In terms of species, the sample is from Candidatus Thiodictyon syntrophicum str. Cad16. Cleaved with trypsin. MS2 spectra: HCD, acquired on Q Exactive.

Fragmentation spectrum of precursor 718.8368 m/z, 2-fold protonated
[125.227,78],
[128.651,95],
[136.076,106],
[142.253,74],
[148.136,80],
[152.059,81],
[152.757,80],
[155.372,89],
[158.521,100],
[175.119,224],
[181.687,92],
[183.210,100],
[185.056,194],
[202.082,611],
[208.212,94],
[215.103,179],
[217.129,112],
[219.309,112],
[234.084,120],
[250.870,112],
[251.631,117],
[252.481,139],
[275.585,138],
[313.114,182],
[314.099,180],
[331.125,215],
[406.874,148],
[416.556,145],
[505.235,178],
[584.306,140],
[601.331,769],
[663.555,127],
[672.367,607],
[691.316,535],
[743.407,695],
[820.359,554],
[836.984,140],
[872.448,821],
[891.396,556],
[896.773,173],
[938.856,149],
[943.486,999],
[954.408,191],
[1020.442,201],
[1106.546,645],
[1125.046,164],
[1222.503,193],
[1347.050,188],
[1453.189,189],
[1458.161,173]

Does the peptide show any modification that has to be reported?
No.

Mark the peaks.
175.119 → y1
601.331 → y5
672.367 → y6
743.407 → y7
872.448 → y8
943.486 → y9
1106.546 → y10
202.082 → b2
331.125 → b3
584.306 → y5-NH3
185.056 → b2-NH3
313.114 → b3-H2O
314.099 → b3-NH3
136.076 → immonium Y

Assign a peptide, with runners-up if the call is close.
NSEYAEAAPTVER
Reliability: 0.99
Probable co-eluting peptide: VDSDEAEWNSER (2+), giving b2 215.103, y4 505.235, y5 691.316, y6 820.359, y7 891.396, y8 1020.442, y10 1222.503